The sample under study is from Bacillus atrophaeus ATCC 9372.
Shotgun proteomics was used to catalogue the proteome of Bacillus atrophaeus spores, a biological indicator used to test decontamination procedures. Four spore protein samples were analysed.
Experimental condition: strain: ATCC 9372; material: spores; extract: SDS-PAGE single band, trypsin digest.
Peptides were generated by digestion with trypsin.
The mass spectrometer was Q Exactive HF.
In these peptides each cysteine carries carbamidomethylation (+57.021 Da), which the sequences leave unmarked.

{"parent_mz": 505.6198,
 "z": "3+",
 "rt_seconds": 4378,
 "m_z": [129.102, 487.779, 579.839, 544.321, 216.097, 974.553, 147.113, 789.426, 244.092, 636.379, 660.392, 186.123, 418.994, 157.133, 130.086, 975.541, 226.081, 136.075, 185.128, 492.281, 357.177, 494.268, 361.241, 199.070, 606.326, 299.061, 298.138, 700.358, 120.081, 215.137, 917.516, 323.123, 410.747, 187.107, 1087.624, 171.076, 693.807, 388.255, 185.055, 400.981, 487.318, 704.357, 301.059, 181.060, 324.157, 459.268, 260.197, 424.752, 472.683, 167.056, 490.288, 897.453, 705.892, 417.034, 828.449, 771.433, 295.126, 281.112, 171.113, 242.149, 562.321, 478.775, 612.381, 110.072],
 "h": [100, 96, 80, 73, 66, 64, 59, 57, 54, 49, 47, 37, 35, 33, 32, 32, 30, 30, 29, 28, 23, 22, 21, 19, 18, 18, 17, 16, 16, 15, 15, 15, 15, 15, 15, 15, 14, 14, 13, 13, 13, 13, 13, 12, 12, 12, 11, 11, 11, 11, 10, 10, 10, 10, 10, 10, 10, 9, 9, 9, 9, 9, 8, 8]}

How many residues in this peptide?
It contains 14 residues.

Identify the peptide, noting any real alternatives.
NELAIGKEGLETLK (99%)

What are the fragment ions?
ion	m/z
y1	147.11
y2	260.20
y3	361.24
y4	490.29
y6	660.39
y7	789.43
y8++	459.27
y9	974.55
y9++	487.78
y10	1087.62
y10++	544.32
y11++	579.84
y12++	636.38
b2	244.09
b3	357.18
y1-H2O	129.10
y1-NH3	130.09
y9-H2O++	478.78
b2-H2O	226.08
a2	216.10
int(LA-CO)	157.13
int(IG)	171.11
int(LA)	185.13
int(GK)	186.12
int(TL)	215.14
int(AIG)	242.15

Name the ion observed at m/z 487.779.
m/z 487.779 is assigned as y9++, that is, the last 9 residues (GKEGLETLK), charge 2+.